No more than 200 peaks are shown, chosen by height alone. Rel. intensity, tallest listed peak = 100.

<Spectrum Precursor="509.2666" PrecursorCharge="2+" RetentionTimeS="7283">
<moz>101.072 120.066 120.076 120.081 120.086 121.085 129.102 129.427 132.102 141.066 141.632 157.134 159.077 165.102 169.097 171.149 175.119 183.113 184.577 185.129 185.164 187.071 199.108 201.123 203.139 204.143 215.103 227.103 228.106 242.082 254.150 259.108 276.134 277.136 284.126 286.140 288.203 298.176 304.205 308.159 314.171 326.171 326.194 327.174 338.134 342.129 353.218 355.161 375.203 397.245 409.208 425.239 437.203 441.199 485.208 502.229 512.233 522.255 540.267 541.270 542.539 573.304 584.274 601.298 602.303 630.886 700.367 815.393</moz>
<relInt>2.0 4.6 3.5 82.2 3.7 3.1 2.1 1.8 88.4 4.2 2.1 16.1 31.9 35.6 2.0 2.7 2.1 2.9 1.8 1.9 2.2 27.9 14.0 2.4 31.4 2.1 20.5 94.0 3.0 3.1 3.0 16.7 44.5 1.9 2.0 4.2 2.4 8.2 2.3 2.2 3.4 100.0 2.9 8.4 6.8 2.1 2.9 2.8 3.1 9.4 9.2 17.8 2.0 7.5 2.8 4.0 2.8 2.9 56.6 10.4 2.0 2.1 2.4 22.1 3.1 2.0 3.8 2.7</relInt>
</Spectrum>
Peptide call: FQPEVVDAL (0.99)
Molecular formula: C47H72N10O15
Calculated mass: 1016.5179 Da
Share of listed intensity explained: 59%
Taxon: Homo sapiens
Cleavage: one end was not made by the enzyme
Order taken from the database: F1-Q2, P3-E4
What each peak is:
132.102	y1
203.139	y2
276.134	b2
502.229	b4
601.298	b5
700.367	b6
815.393	b7
185.129	y2-H2O
259.108	b2-NH3
485.208	b4-NH3
584.274	b5-NH3
573.304	a5
286.140	int. VDA
308.159	int. PEV-H2O
314.171	int. VVD
326.171	int. PEV
355.161	int. QPE
425.239	int. PEVV
540.267	int. PEVVD
101.072	immonium Q
120.081	immonium F
121.085	immonium F iso1
204.143	y2 iso1
277.136	b2 iso1
327.174	int. PEV iso1
541.270	int. PEVVD iso1
602.303	b5 iso1

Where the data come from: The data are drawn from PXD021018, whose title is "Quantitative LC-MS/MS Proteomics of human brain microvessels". The sample is from Homo sapiens. Sample details: material: brain microvessels; extract: tryptic peptides (FASP). Protease used: trypsin. Run on Q Exactive HF, fragmented with HCD.